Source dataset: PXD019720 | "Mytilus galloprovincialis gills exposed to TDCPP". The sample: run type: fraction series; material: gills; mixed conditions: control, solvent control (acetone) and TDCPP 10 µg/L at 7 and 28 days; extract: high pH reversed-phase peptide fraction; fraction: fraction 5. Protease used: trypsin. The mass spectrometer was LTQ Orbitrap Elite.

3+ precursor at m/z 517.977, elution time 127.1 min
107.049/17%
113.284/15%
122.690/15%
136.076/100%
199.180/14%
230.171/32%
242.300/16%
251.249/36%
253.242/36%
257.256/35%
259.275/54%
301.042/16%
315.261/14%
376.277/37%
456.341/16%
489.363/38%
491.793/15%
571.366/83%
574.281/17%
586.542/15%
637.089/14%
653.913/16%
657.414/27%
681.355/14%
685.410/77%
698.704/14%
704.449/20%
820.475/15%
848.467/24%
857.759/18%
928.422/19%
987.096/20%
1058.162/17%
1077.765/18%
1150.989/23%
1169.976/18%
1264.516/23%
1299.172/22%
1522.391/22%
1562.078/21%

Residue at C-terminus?
Residue: lysine (K).

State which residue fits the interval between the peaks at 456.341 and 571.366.
They sit 115.025 apart, and that matches aspartate (D) (residue mass 115.027).

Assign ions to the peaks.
{"136.076": "imm. Y", "230.171": "cleaved tag", "315.261": "a1+", "376.277": "y1+", "456.341": "b2+", "489.363": "y2+", "571.366": "b3+", "657.414": "a4+", "685.410": "b4+", "704.449": "y4+", "820.475": "a5+", "848.467": "b5+"}

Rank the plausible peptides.
[TMT6plex]-IIDNYSQLK[TMT6plex]
Confidence: secure, 99%
Next best: n/a

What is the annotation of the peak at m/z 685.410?
The peak at m/z 685.410 belongs to b4+, i.e. the first 4 residues (IIDN), charge 1+.

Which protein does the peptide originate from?
Uncharacterized protein (MGAL_10B005637, A0A8B6FYG0), residues 606 to 614.